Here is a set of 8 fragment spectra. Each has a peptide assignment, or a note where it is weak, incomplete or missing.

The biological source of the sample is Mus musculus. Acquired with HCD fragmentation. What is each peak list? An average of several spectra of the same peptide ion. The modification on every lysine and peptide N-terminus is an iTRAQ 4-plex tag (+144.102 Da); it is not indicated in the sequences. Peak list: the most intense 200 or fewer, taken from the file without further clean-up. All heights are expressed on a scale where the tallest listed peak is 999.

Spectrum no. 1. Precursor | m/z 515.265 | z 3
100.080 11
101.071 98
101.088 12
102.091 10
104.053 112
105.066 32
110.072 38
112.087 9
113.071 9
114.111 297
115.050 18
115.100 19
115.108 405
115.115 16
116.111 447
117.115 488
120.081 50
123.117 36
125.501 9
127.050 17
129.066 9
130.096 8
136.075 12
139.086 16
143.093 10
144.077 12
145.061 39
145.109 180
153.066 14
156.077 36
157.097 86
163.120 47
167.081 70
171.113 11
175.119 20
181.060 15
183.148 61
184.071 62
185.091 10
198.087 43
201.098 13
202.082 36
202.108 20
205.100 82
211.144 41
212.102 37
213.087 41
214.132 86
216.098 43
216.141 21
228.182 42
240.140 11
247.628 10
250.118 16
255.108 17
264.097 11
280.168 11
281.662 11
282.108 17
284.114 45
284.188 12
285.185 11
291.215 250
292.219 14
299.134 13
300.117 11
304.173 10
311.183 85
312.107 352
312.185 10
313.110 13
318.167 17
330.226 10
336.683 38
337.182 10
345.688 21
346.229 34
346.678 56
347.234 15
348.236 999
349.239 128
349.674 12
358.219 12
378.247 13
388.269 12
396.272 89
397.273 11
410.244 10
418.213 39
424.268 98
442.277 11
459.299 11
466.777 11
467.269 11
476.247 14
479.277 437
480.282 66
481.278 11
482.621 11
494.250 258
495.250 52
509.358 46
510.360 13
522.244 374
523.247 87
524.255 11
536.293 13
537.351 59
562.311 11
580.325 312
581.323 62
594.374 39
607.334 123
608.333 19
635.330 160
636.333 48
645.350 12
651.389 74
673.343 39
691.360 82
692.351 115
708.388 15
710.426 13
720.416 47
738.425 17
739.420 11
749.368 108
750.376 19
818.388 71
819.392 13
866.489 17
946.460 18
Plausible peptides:
#1 S[+79.9663]PLLGGSQTMGK (prob. 0.99)
Ions assigned:
mz,ion
101.071,Imm-Q
104.053,Imm-M
114.111,reporter ion
115.050,internal GG
115.108,reporter ion
115.115,reporter ion
116.111,reporter ion
117.115,reporter ion
127.050,internal GS-H2O
145.061,internal GS
145.109,whole tag
171.113,internal LG
183.148,internal PL-CO
184.071,internal GGS-H2O
198.087,internal SQ-H2O
202.082,internal GGS
211.144,internal PL
216.098,internal SQ
240.140,y3++
281.662,y4-H2O++
284.114,a1
291.215,y1
292.219,y1 isotope
311.183,b2-H3PO4
312.107,b1
312.185,b2-H3PO4 isotope
313.110,b1 isotope
330.226,y2-H2O
345.688,y5-H2O++
348.236,y2
349.239,y2 isotope
418.213,y7-NH3++
424.268,b3-H3PO4
479.277,y3
480.282,y3 isotope
481.278,y3 2nd isotope
494.250,a3
495.250,a3 isotope
522.244,b3
523.247,b3 isotope
524.255,b3 2nd isotope
537.351,b4-H3PO4
562.311,y4-H2O
580.325,y4
581.323,y4 isotope
594.374,b5-H3PO4
607.334,a4
608.333,a4 isotope
635.330,b4
636.333,b4 isotope
651.389,b6-H3PO4
691.360,y5-NH3
692.351,b5
708.388,y5
738.425,b7-H3PO4
739.420,b7-H3PO4 isotope
749.368,b6
750.376,b6 isotope
818.388,b7-H2O
819.392,b7-H2O isotope
866.489,b8-H3PO4
946.460,b8-H2O

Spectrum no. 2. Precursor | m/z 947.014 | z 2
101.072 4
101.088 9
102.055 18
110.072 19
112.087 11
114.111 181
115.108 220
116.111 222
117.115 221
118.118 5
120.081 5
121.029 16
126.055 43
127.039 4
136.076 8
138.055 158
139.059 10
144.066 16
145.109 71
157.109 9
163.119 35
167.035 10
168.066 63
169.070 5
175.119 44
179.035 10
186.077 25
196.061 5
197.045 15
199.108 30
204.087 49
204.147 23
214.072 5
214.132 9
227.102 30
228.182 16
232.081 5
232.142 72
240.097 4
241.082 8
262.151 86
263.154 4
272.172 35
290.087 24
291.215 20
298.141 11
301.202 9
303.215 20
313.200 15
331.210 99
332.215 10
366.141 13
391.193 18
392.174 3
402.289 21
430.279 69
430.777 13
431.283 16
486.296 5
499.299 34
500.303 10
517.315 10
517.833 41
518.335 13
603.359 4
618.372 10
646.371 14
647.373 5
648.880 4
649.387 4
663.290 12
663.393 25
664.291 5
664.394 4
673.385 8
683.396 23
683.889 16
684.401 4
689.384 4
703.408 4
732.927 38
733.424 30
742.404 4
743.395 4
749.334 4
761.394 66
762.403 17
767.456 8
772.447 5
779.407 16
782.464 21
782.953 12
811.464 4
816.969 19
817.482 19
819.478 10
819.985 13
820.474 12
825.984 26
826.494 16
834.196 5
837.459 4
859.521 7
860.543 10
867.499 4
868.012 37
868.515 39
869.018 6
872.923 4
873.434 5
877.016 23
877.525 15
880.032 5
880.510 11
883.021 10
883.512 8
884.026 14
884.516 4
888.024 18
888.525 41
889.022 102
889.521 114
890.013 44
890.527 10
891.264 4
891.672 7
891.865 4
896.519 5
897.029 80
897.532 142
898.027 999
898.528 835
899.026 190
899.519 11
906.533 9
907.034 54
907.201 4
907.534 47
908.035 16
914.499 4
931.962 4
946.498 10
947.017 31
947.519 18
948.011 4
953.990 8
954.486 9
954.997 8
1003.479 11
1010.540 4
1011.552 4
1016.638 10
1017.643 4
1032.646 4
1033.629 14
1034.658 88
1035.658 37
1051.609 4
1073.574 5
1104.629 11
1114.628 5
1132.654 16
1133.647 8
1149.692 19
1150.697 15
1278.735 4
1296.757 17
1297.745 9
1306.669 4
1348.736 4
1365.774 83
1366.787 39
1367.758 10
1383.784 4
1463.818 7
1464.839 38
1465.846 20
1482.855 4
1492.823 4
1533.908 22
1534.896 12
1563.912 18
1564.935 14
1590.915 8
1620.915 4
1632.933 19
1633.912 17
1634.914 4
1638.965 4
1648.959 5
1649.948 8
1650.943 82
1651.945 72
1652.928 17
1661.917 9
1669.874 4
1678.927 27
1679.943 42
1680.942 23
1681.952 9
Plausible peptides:
#1 SVVS[+79.9663]FDKVKESR (prob. 0.99)
Ions assigned:
mz,ion
102.055,Imm-E
112.087,Imm-R-NH3
114.111,reporter ion
115.108,reporter ion
116.111,reporter ion
117.115,reporter ion
118.118,reporter ion isotope
120.081,Imm-F
145.109,whole tag
157.109,y1-H2O
175.119,y1
204.147,a1
232.142,b1
262.151,y2
263.154,y2 isotope
303.215,a2
313.200,b2-H2O
331.210,b2
332.215,b2 isotope
366.141,internal VVS[+79.9663]
391.193,y3
402.289,a3
430.279,b3
431.283,b3 isotope
499.299,b4-H3PO4
500.303,b4-H3PO4 isotope
517.833,y6++
518.335,y6++ isotope
646.371,b5-H3PO4
647.373,b5-H3PO4 isotope
648.880,y8++
649.387,y8++ isotope
663.393,y4
664.394,y4 isotope
683.396,y9-H3PO4++
683.889,y9-H3PO4++ isotope
684.401,y9-H3PO4++ 2nd isotope
732.927,y10-H3PO4++
733.424,y10-H3PO4++ isotope
761.394,b6-H3PO4
762.403,b6-H3PO4 isotope
767.456,b10-H3PO4++
782.464,y11-H3PO4++
782.953,y11-H3PO4++ isotope
898.027,parent-H3PO4++
898.528,parent-H3PO4++ isotope
899.026,parent-H3PO4++ 2nd isotope
899.519,parent-H3PO4++ 3rd isotope
947.017,parent++
947.519,parent++ isotope
948.011,parent++ 2nd isotope
1016.638,y6-H2O
1017.643,y6-H2O isotope
1034.658,y6
1035.658,y6 isotope
1132.654,b8-H3PO4
1133.647,b8-H3PO4 isotope
1149.692,y7
1150.697,y7 isotope
1278.735,y8-H2O
1296.757,y8
1297.745,y8 isotope
1365.774,y9-H3PO4
1366.787,y9-H3PO4 isotope
1464.839,y10-H3PO4
1465.846,y10-H3PO4 isotope
1533.908,b10-H3PO4
1534.896,b10-H3PO4 isotope
1563.912,y11-H3PO4
1564.935,y11-H3PO4 isotope

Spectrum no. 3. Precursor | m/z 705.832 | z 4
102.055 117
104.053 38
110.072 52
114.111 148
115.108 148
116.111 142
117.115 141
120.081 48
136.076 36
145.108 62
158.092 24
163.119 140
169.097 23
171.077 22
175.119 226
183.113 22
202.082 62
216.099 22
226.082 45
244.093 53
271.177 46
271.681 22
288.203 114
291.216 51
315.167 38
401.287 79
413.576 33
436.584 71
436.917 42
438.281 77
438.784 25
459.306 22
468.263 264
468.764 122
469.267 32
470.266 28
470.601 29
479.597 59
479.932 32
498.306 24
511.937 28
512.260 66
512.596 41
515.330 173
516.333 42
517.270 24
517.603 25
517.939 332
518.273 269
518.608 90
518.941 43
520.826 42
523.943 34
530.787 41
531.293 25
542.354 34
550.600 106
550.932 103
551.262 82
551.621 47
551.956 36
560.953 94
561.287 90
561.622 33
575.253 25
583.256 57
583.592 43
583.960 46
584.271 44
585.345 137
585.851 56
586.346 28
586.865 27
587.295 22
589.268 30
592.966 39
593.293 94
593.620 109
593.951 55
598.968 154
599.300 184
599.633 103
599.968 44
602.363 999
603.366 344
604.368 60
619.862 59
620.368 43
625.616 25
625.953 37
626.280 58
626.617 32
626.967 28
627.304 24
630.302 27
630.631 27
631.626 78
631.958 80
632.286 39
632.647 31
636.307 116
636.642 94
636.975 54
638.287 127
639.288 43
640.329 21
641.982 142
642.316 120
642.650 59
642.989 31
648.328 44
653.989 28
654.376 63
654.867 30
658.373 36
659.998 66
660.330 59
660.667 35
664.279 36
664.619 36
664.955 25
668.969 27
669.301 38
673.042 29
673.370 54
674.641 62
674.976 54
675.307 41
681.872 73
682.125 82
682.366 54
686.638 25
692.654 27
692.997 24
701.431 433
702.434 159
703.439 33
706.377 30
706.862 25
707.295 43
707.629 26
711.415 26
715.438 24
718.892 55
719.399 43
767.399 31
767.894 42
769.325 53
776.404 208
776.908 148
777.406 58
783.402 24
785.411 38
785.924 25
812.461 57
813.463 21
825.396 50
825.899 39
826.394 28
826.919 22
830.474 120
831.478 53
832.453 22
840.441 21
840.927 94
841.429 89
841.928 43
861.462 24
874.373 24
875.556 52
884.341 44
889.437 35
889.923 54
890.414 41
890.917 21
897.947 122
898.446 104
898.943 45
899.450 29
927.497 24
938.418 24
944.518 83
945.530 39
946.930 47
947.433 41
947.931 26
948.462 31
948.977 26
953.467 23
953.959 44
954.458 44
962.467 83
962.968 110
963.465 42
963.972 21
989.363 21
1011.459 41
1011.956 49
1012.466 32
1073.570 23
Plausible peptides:
#1 LQRPKEES[+79.9663]S[+79.9663]EDENEVSNILR (prob. 0.99)
Ions assigned:
mz,ion
102.055,Imm-E
114.111,reporter ion
115.108,reporter ion
116.111,reporter ion
117.115,reporter ion
145.108,whole tag
158.092,y1-NH3
175.119,y1
271.177,y2-NH3
288.203,y2
315.167,internal SNI
401.287,y3
498.306,y4-NH3
515.330,y4
516.333,y4 isotope
520.826,b6++
531.293,internal KEE
542.354,b3
583.256,b11+++
583.592,b11+++ isotope
585.345,b7++
585.851,b7++ isotope
586.346,b7++ 2nd isotope
602.363,y5
603.366,y5 isotope
604.368,y5 2nd isotope
619.862,b8-H3PO4++
620.368,b8-H3PO4++ isotope
701.431,y6
702.434,y6 isotope
703.439,y6 2nd isotope
812.461,y7-H2O
813.463,y7-H2O isotope
825.396,b11-H3PO4++
825.899,b11-H3PO4++ isotope
826.394,b11-H3PO4++ 2nd isotope
830.474,y7
831.478,y7 isotope
889.923,b12-H3PO4++
890.414,b12-H3PO4++ isotope
890.917,b12-H3PO4++ 2nd isotope
927.497,y8-NH3
944.518,y8
945.530,y8 isotope
946.930,b13-H3PO4++
947.433,b13-H3PO4++ isotope
947.931,b13-H3PO4++ 2nd isotope
1011.459,b14-H3PO4++
1011.956,b14-H3PO4++ isotope
1012.466,b14-H3PO4++ 2nd isotope

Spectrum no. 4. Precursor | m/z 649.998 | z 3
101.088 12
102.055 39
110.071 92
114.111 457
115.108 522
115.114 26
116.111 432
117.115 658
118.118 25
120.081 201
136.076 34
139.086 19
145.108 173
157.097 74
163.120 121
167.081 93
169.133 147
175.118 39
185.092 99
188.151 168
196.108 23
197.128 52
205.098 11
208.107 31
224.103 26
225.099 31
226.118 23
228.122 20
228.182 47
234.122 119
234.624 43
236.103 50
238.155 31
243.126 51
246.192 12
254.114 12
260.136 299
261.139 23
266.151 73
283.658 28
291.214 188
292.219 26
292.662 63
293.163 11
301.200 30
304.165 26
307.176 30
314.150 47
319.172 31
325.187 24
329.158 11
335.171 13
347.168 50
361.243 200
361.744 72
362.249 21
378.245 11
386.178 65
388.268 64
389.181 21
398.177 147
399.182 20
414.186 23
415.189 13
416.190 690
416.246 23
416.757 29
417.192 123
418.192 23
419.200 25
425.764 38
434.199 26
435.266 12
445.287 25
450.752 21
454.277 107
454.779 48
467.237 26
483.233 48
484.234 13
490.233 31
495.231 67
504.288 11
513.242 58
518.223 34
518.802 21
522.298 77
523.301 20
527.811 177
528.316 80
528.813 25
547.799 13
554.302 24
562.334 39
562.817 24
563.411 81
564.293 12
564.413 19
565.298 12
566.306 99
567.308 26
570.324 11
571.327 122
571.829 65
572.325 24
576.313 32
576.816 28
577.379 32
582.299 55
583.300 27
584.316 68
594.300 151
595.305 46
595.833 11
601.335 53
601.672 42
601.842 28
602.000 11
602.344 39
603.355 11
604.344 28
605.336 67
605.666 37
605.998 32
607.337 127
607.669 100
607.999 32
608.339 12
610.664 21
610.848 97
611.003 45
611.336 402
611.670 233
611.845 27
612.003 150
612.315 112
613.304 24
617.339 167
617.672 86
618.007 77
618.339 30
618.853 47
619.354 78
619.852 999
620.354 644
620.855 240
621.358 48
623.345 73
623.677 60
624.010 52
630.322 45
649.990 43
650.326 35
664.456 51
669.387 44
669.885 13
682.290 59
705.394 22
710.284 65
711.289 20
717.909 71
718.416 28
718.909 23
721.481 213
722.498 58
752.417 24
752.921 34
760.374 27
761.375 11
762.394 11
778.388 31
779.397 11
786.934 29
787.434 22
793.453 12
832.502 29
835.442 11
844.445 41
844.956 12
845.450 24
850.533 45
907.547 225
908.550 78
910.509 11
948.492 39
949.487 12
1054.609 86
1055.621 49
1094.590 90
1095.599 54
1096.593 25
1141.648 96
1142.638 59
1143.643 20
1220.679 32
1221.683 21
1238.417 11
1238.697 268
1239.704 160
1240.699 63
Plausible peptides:
#1 DSS[+79.9663]PVPSFGEGTKK (prob. 0.99)
Ions assigned:
mz,ion
102.055,Imm-E
114.111,reporter ion
115.108,reporter ion
115.114,reporter ion
116.111,reporter ion
117.115,reporter ion
118.118,reporter ion isotope
120.081,Imm-F
145.108,whole tag
157.097,internal PS-CO
167.081,internal PS-H2O
169.133,internal PV-CO
185.092,internal PS
197.128,internal PV
205.098,internal FG
260.136,b1
261.139,b1 isotope
291.214,y1
292.219,y1 isotope
319.172,a2
329.158,b2-H2O
347.168,b2
361.243,y4++
361.744,y4++ isotope
362.249,y4++ 2nd isotope
389.181,internal PSFG
416.190,b3-H3PO4
416.757,y5-H2O++
417.192,b3-H3PO4 isotope
418.192,b3-H3PO4 2nd isotope
425.764,y5++
454.277,y6++
454.779,y6++ isotope
513.242,b4-H3PO4
518.223,internal PSFGE
518.802,y7-H2O++
527.811,y7++
528.316,y7++ isotope
528.813,y7++ 2nd isotope
562.817,y8-NH3++
563.411,y2
564.413,y2 isotope
571.327,y8++
571.829,y8++ isotope
572.325,y8++ 2nd isotope
610.848,y9-H2O++
611.336,y9-NH3++
611.845,y9-NH3++ isotope
612.315,b5-H3PO4
617.339,parent-H3PO4+++
617.672,parent-H3PO4+++ isotope
618.007,parent-H3PO4+++ 2nd isotope
618.339,parent-H3PO4+++ 3rd isotope
619.852,y9++
620.354,y9++ isotope
620.855,y9++ 2nd isotope
621.358,y9++ 3rd isotope
649.990,parent+++
650.326,parent+++ isotope
664.456,y3
669.387,y10++
669.885,y10++ isotope
682.290,a5
710.284,b5
711.289,b5 isotope
717.909,y11++
718.416,y11++ isotope
718.909,y11++ 2nd isotope
721.481,y4
752.417,y12-H3PO4++
752.921,y12-H3PO4++ isotope
832.502,y5-H2O
850.533,y5
907.547,y6
908.550,y6 isotope
1054.609,y7
1055.621,y7 isotope
1141.648,y8
1142.638,y8 isotope
1143.643,y8 2nd isotope
1220.679,y9-H2O
1221.683,y9-H2O isotope
1238.697,y9
1239.704,y9 isotope
1240.699,y9 2nd isotope

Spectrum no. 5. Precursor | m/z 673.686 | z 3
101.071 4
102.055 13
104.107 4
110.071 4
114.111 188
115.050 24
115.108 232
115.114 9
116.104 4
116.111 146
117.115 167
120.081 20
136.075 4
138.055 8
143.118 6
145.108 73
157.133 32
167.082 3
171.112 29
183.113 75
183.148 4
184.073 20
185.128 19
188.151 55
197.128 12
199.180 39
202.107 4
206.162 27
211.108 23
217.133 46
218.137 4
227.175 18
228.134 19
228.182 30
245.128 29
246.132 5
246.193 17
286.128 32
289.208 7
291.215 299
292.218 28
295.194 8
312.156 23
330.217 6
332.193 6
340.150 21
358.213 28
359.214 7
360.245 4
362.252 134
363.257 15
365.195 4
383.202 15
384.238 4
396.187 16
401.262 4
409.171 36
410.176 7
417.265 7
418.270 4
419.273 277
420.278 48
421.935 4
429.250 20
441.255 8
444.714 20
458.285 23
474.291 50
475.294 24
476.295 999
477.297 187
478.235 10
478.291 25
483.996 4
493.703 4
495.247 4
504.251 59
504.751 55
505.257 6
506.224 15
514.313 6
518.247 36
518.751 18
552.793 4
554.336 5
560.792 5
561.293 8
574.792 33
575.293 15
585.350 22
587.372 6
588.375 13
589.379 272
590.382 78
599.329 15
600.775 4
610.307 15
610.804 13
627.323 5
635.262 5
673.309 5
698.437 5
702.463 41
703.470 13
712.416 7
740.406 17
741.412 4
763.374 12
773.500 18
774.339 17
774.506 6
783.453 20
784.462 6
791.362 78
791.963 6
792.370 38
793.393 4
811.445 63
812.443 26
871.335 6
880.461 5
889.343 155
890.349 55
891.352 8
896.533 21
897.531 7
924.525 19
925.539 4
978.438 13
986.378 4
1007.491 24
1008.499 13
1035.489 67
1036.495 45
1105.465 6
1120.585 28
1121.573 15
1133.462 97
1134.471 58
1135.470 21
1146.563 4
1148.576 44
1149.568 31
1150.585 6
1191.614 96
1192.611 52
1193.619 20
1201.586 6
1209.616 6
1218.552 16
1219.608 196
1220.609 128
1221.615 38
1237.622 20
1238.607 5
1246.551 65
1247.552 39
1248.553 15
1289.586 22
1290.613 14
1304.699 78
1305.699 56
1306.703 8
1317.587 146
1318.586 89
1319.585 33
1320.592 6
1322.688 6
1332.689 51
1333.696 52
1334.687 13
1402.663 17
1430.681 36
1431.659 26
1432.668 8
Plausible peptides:
#1 TVDFLEAY[+79.9663]PGILGQK (prob. 0.70)
#2 T[+79.9663]VDFLEAYPGILGQK (prob. 0.20)
Ions assigned (top candidate):
mz,ion
101.071,Imm-Q
102.055,Imm-E
114.111,reporter ion
115.108,reporter ion
115.114,reporter ion
116.104,reporter ion
116.111,reporter ion
117.115,reporter ion
120.081,Imm-F
136.075,Imm-Y
143.118,internal GI-CO
145.108,whole tag
171.112,internal GI
199.180,internal IL-CO
227.175,internal IL
291.215,y1
292.218,y1 isotope
295.194,y4++
401.262,y2-H2O
419.273,y2
420.278,y2 isotope
458.285,y3-H2O
476.295,y3
477.297,y3 isotope
589.379,y4
590.382,y4 isotope
702.463,y5
703.470,y5 isotope
1289.586,a10
1317.587,b10
1318.586,b10 isotope
1319.585,b10 2nd isotope
1320.592,b10 3rd isotope
1402.663,a11
1430.681,b11

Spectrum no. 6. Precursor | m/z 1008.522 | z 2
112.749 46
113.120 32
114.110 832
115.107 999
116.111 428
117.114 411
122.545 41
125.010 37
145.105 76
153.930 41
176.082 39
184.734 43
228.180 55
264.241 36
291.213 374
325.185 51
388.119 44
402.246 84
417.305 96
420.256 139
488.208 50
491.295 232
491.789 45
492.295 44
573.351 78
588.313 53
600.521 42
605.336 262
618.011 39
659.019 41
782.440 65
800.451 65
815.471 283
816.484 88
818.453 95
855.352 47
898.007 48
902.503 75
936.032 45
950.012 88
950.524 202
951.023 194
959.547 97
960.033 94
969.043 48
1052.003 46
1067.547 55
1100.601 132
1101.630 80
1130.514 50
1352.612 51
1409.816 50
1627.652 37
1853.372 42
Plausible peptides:
#1 KSSTGS[+79.9663]PTSPINAEK (prob. 0.65)
#2 KSS[+79.9663]TGSPTSPINAEK (prob. 0.20)
#3 KS[+79.9663]STGSPTSPINAEK (prob. 0.10)
Ions assigned (top candidate):
mz,ion
114.110,reporter ion
115.107,reporter ion
116.111,reporter ion
117.114,reporter ion
291.213,y1
325.185,internal PIN
402.246,y2-H2O
417.305,b1
420.256,y2
491.295,y3
492.295,y3 isotope
588.313,y4-NH3
605.336,y4
815.471,y6
816.484,y6 isotope
818.453,b6-H3PO4
902.503,y7
1100.601,y9

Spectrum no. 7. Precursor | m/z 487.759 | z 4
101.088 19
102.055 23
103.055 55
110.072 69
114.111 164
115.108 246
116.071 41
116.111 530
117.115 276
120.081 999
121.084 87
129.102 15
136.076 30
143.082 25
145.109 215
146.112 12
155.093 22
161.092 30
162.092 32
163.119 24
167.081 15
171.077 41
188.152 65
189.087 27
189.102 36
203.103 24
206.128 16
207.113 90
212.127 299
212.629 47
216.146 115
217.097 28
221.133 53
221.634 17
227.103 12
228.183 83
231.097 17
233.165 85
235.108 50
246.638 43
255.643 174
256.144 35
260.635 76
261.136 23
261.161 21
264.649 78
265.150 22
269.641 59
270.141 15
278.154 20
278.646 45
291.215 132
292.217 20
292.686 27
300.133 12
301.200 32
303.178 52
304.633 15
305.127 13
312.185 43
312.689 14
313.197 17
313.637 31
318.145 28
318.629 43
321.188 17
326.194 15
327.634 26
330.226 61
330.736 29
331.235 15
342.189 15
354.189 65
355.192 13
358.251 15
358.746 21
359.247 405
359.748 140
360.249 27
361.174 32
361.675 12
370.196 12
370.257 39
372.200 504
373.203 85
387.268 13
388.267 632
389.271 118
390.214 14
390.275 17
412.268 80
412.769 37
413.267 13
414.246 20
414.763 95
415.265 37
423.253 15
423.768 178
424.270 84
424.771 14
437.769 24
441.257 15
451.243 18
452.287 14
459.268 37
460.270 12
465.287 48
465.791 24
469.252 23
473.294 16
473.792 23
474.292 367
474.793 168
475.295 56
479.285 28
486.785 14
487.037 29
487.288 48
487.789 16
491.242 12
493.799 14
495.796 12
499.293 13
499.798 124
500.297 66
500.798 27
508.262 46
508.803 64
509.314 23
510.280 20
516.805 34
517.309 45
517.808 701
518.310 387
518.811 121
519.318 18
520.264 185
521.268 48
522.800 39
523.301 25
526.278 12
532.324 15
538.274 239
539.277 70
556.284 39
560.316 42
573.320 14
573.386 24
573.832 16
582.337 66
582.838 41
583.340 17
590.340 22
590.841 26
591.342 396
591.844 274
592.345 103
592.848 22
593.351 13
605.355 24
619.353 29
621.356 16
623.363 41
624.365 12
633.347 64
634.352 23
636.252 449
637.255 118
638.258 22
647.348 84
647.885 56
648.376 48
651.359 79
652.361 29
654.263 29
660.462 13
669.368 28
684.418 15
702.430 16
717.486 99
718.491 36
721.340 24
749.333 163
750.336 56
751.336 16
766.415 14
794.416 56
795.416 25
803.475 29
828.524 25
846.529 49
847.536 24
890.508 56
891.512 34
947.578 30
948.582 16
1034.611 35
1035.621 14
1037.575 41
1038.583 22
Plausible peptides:
#1 ASS[+79.9663]PSLFSTEGKPK (prob. 0.98)
Ions assigned:
mz,ion
102.055,Imm-E
114.111,reporter ion
115.108,reporter ion
116.111,reporter ion
117.115,reporter ion
120.081,Imm-F
121.084,Imm-F isotope
145.109,whole tag
146.112,whole tag isotope
161.092,internal ST-CO
171.077,internal ST-H2O
188.152,a1
189.087,internal ST
203.103,internal TE-CO
207.113,internal FS-CO
216.146,b1
217.097,internal FS-H2O
231.097,internal TE
233.165,internal LF-CO
235.108,internal FS
261.161,internal LF
291.215,y1
292.217,y1 isotope
303.178,b2
330.226,internal GK
330.736,y3++
331.235,y3++ isotope
359.247,y4++
359.748,y4++ isotope
360.249,y4++ 2nd isotope
370.257,y2-H2O
372.200,b3-H3PO4
373.203,b3-H3PO4 isotope
388.267,y2
389.271,y2 isotope
390.275,y2 2nd isotope
414.763,y5-H2O++
415.265,y5-H2O++ isotope
423.768,y5++
424.270,y5++ isotope
424.771,y5++ 2nd isotope
441.257,internal EGK-H2O
459.268,internal EGK
460.270,internal EGK isotope
465.287,y6-H2O++
465.791,y6-H2O++ isotope
469.252,b4-H3PO4
474.292,y6++
474.793,y6++ isotope
475.295,y6++ 2nd isotope
508.803,y7-H2O++
509.314,y7-H2O++ isotope
517.808,y7++
518.310,y7++ isotope
518.811,y7++ 2nd isotope
519.318,y7++ 3rd isotope
556.284,b5-H3PO4
560.316,internal TEGK
582.337,y8-H2O++
582.838,y8-H2O++ isotope
583.340,y8-H2O++ 2nd isotope
591.342,y8++
591.844,y8++ isotope
592.345,y8++ 2nd isotope
592.848,y8++ 3rd isotope
636.252,b5-H2O
637.255,b5-H2O isotope
638.258,b5-H2O 2nd isotope
647.885,y9++
648.376,y9++ isotope
654.263,b5
660.462,y3
669.368,b6-H3PO4
717.486,y4
718.491,y4 isotope
749.333,b6-H2O
750.336,b6-H2O isotope
751.336,b6-H2O 2nd isotope
828.524,y5-H2O
846.529,y5
847.536,y5 isotope
947.578,y6
948.582,y6 isotope
1034.611,y7
1035.621,y7 isotope

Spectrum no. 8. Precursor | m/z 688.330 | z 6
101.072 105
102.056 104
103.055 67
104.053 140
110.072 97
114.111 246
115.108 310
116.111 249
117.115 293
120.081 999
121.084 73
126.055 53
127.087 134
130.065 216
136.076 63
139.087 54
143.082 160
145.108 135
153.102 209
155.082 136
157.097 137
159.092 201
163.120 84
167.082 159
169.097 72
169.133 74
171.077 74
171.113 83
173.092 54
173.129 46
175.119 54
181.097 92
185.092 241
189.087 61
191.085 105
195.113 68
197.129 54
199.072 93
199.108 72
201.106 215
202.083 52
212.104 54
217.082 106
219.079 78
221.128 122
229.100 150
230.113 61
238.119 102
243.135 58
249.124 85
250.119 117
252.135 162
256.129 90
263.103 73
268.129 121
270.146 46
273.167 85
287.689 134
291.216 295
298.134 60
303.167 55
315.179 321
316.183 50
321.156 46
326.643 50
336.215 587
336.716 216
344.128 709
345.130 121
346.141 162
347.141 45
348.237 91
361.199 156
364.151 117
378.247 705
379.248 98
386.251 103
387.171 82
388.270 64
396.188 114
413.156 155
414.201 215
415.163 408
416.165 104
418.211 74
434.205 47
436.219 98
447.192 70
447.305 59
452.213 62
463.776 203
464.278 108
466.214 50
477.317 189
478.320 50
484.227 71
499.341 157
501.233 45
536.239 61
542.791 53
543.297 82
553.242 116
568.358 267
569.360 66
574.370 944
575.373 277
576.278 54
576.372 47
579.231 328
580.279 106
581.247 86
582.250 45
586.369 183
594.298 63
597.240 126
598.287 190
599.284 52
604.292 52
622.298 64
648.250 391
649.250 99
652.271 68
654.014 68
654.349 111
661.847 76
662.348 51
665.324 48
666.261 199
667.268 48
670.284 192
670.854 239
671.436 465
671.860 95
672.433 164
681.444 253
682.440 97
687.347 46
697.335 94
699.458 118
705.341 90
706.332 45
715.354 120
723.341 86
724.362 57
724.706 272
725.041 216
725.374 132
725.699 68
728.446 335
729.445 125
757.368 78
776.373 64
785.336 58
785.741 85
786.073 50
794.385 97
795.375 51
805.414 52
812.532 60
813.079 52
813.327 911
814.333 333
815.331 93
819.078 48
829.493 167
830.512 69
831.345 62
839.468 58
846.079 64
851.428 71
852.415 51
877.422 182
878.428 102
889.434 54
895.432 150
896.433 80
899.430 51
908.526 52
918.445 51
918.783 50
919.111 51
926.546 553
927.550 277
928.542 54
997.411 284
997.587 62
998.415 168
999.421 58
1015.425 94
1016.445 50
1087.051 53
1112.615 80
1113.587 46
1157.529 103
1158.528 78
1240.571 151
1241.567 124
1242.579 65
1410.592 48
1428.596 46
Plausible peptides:
#1 TS[+79.9663]PSSFPSPSTQPPGPSWTATFDTVPMDAPTGPPVSK (prob. 0.85)
Ions assigned:
mz,ion
101.072,Imm-Q
104.053,Imm-M
114.111,reporter ion
115.108,reporter ion
116.111,reporter ion
117.115,reporter ion
120.081,Imm-F
121.084,Imm-F isotope
127.087,internal PG-CO
145.108,whole tag
155.082,internal PG
157.097,internal PS-CO
159.092,Imm-W
167.082,internal PS-H2O
169.097,internal AP
169.133,internal VP-CO
171.077,internal ST-H2O
171.113,internal PT-CO
173.092,internal TA
181.097,internal PT-H2O
185.092,internal PS
189.087,internal ST
195.113,internal PP
197.129,internal VP
199.072,internal DT-H2O
199.108,internal PT
201.106,internal PM-CO
212.104,internal TQ-H2O
217.082,internal DT
221.128,internal TF-CO
229.100,internal PM
230.113,internal TQ
238.119,internal PTG-H2O
249.124,internal TF
252.135,internal PPG
256.129,internal PTG
263.103,internal FD
270.146,internal APT
287.689,y4++
291.216,y1
315.179,b2-H3PO4
316.183,b2-H3PO4 isotope
336.215,y5++
336.716,y5++ isotope
344.128,internal PMD
345.130,internal PMD isotope
346.141,internal TFD-H2O
347.141,internal TFD-H2O isotope
364.151,internal TFD
378.247,y2
379.248,y2 isotope
413.156,b2
414.201,internal PSTQ
415.163,internal PMDA
416.165,internal PMDA isotope
436.219,internal PPGPS
463.776,y8++
464.278,y8++ isotope
477.317,y3
478.320,y3 isotope
574.370,y4
575.373,y4 isotope
576.372,y4 2nd isotope
579.231,b4-H2O
597.240,b4
598.287,internal PSPSTQ
599.284,internal PSPSTQ isotope
622.298,internal PPGPSW
661.847,y12-H2O++
662.348,y12-H2O++ isotope
666.261,b5-H2O
667.268,b5-H2O isotope
670.854,y12++
728.446,y6
729.445,y6 isotope
813.327,b6-H2O
814.333,b6-H2O isotope
815.331,b6-H2O 2nd isotope
829.493,y7
831.345,b6
908.526,y8-H2O
926.546,y8
927.550,y8 isotope
928.542,y8 2nd isotope
997.411,b8-H2O
997.587,y9
998.415,b8-H2O isotope
999.421,b8-H2O 2nd isotope
1015.425,b8
1016.445,b8 isotope
1112.615,y10